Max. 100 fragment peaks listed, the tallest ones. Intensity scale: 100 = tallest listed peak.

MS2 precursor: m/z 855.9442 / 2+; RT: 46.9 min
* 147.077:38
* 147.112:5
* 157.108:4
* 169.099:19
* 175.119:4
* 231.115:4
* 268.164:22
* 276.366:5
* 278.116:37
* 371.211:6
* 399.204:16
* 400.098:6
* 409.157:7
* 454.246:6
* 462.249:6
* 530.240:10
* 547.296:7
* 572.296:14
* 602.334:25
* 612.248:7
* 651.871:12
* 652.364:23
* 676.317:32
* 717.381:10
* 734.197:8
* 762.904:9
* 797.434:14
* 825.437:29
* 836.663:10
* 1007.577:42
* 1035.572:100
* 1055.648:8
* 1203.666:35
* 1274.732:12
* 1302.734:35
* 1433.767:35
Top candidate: GWTARPGVPIPAVMMQ - 0.90
Modified residues: none
Molecular formula: C77H123N21O19S2
Calculated monoisotopic mass: 1709.8746 Da
Mass error: -0.4 ppm
Bond coverage: 7 of 15
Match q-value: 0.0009
Order not shown by the fragments: G1-R5, P6-V8, P9-I10, P11-A12
Identified fragments: 147.077: y1, 169.099: internal PA, 231.115: internal VM, 268.164: internal PAV, 278.116: y2, 399.204: internal PAVM, 409.157: y3, 572.296: b5, 602.334: b12++, 651.871: b13++, 676.317: y6, 717.381: b14++, 825.437: b8, 1007.577: a10, 1035.572: b10, 1203.666: b12, 1274.732: a13, 1302.734: b13, 1433.767: b14

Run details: Species: Arabidopsis thaliana. Proteolytic enzyme: trypsin.